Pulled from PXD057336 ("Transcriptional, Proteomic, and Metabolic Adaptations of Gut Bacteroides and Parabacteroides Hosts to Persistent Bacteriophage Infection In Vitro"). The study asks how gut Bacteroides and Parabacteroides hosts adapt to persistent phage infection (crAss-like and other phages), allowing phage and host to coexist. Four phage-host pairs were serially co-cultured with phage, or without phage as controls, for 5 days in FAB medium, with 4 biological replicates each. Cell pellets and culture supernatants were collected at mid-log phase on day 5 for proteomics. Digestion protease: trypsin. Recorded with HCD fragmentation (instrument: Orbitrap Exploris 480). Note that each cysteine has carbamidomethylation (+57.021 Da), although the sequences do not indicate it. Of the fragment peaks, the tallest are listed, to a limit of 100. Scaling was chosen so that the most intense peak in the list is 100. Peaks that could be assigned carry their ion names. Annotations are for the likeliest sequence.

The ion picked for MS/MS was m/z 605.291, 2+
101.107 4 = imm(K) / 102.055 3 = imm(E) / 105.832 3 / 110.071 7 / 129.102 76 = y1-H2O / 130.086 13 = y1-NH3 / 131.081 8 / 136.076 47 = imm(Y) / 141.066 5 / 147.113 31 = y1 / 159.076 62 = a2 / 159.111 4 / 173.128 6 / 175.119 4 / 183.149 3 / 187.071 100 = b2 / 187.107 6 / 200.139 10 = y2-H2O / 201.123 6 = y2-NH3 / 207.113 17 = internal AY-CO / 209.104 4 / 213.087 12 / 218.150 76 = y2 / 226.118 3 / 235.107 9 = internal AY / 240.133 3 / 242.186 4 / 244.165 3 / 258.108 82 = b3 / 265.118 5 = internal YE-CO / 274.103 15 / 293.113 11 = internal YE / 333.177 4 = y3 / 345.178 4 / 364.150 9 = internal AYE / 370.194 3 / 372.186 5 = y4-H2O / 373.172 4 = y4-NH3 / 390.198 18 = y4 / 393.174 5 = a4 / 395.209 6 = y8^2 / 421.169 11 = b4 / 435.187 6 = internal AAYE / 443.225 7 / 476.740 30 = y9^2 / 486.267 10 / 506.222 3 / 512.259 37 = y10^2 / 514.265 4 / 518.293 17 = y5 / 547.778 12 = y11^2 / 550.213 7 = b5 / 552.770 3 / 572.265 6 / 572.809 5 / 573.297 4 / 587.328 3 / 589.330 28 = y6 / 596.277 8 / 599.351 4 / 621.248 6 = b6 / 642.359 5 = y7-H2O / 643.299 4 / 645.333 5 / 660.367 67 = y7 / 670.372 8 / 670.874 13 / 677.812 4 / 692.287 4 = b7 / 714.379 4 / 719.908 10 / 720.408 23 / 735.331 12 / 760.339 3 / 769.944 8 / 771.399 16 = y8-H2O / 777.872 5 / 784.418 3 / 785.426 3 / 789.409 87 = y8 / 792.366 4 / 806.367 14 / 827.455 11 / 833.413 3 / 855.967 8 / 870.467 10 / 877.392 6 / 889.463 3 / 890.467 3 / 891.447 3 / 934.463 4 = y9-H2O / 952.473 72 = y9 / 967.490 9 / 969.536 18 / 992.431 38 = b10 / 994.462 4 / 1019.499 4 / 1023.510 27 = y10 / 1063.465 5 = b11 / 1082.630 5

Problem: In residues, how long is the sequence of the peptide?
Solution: Number of residues: 12.

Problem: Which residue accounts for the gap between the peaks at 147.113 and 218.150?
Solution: Gap 71.037: alanine (A), residue mass 71.037.

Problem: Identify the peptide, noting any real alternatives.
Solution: DAAYEAAKGDAK
Estimated confidence: very high, 99%

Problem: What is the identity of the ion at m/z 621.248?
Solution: The peak at m/z 621.248 belongs to b6, i.e. the first 6 residues (DAAYEA), charge 1+.

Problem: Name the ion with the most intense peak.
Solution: At m/z 187.071 the ion is b2, which denotes the first 2 residues (DA), charge 1+.

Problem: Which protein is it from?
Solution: Adenylosuccinate synthetase (purA, Q8A6N4, Bacteroides thetaiotaomicron), residues 114 to 125 (shared; other genes: 2).

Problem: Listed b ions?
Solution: b2, b3, b4, b5, b6, b7, b10 and b11.